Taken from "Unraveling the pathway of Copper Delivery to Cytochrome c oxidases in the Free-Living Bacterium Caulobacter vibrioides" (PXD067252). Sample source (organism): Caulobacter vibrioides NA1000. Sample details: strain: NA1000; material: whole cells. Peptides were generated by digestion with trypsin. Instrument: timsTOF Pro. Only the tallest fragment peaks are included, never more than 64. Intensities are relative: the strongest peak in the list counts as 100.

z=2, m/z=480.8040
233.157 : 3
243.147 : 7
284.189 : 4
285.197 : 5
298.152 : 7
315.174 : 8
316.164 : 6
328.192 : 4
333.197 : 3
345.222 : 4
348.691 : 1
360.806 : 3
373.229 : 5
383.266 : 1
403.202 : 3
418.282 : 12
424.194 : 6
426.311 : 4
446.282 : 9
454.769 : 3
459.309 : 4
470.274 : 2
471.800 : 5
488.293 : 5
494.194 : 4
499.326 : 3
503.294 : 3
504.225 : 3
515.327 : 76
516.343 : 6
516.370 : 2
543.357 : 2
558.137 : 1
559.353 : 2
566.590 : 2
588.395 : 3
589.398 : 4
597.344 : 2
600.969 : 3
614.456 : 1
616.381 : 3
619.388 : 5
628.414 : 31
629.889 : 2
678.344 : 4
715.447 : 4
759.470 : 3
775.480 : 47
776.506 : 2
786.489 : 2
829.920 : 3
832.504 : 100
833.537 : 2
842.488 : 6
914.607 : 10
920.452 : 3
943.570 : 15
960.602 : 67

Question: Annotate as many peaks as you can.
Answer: 345.222 is y3, 515.327 is y5, 628.414 is y6, 775.480 is y7, 832.504 is y8, 333.197 is b3, 446.282 is b4, 503.294 is b5, 616.381 is b6, 715.447 is b7, 786.489 is b8, 328.192 is y3-17, 316.164 is b3-17, 243.147 is b5-18^2, 418.282 is a4, 471.800 is p-18^2, 960.602 is p, 383.266 is int IGLV

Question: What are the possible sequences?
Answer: {"KGFIGLVAR": "99%"}

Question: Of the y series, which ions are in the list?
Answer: y3, y5, y6, y7 and y8.